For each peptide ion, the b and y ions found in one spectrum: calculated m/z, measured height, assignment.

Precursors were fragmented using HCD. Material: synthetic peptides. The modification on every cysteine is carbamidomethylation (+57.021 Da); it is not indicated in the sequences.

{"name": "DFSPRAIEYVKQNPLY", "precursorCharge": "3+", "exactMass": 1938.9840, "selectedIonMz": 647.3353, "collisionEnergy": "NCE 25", "ms2": {"182.081": [13, "y1"],"263.103": [5, "b2"],"350.135": [2, "b3"],"392.218": [3, "y3"],"458.730": [1, "b8^2+"],"540.261": [2, "b9^2+"],"717.872": [3, "b12^2+"],"762.414": [4, "y6"],"774.894": [100, "b13^2+"],"787.410": [2, "b7"],"795.936": [3, "y13^2+"],"823.420": [2, "b14^2+"],"839.452": [8, "y14^2+"],"861.483": [1, "y7"],"879.962": [10, "b15^2+"],"916.452": [4, "b8"],"1079.516": [2, "b9"],"1178.584": [5, "b10"]}}

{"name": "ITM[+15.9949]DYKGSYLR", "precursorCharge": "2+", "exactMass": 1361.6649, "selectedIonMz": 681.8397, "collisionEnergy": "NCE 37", "ms2": {"175.119": [33, "y1"],"215.139": [30, "b2"],"288.203": [4, "y2"],"362.211": [10, "y6^2+"],"443.743": [7, "y7^2+"],"451.266": [7, "y3"],"501.256": [16, "y8^2+"],"538.298": [9, "y4"],"574.774": [14, "y9^2+"],"595.320": [100, "y5"],"625.298": [12, "y10^2+"],"723.415": [53, "y6"],"886.478": [53, "y7"],"1001.505": [53, "y8"],"1148.541": [5, "y9"]}}

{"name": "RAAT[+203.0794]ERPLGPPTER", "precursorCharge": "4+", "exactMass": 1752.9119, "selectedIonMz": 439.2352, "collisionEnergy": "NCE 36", "ms2": {"175.119": [100, "y1"],"300.161": [15, "y5^2+"],"405.209": [5, "y3"],"502.262": [36, "y4"],"511.791": [8, "y9^2+"],"599.315": [38, "y5"],"626.836": [7, "b10^2+"],"656.336": [67, "y6"],"675.362": [26, "b11^2+"],"769.420": [15, "y7"],"866.473": [55, "y8"]}}

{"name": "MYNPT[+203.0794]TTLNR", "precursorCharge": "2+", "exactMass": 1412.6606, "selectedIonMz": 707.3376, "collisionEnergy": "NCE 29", "ms2": {"175.119": [4, "y1"],"295.111": [60, "b2"],"409.154": [37, "b3"],"503.294": [8, "y4"],"604.341": [10, "y5"],"908.468": [3, "y6"],"1005.521": [100, "y7"],"1119.564": [40, "y8"],"1282.627": [3, "y9"]}}

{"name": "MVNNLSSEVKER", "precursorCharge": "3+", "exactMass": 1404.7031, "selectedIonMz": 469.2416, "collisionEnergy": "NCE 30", "ms2": {"175.119": [12, "y1"],"231.116": [26, "b2"],"266.166": [7, "y4^2+"],"304.162": [12, "y2"],"345.159": [3, "b3"],"374.203": [9, "y6^2+"],"417.719": [19, "y7^2+"],"432.257": [16, "y3"],"459.202": [1, "b4"],"474.261": [21, "y8^2+"],"531.283": [17, "y9^2+"],"572.286": [1, "b5"],"588.304": [76, "y10^2+"],"637.839": [32, "y11^2+"],"660.367": [12, "y5"],"747.400": [39, "y6"],"834.432": [100, "y7"],"947.516": [28, "y8"],"1061.559": [6, "y9"]}}